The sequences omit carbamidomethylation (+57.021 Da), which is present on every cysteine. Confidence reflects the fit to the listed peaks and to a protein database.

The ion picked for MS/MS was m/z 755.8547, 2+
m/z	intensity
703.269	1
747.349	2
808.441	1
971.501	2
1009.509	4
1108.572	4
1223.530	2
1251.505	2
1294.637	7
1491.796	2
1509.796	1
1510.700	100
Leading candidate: SEGEHYWQAYIK
Conf.: high
Elemental formula: C70H95N17O21 | Theoretical neutral mass: 1509.6888 Da | Cleavages seen: 5 of 11 | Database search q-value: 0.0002
Explained peaks:
y6	808.441
y7 +Y	971.501
y8 +H	1108.572
y10 +GE	1294.637
b6	703.269
b10	1251.505
p-17^2	747.349
p	1510.700

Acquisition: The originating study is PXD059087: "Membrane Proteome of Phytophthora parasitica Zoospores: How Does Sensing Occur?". Sample from Phytophthora nicotianae. Recorded for this sample: material: zoospore flagella membrane fraction; time: zoospore stage; medium: V8 liquid medium, then 2% water agar for 7 days, zoospores released in water; extract: membrane-enriched (Mem-PER), SDS-PAGE gel band in-gel tryptic digest. Digestion of the proteins employed trypsin. Spectra were acquired on timsTOF Pro.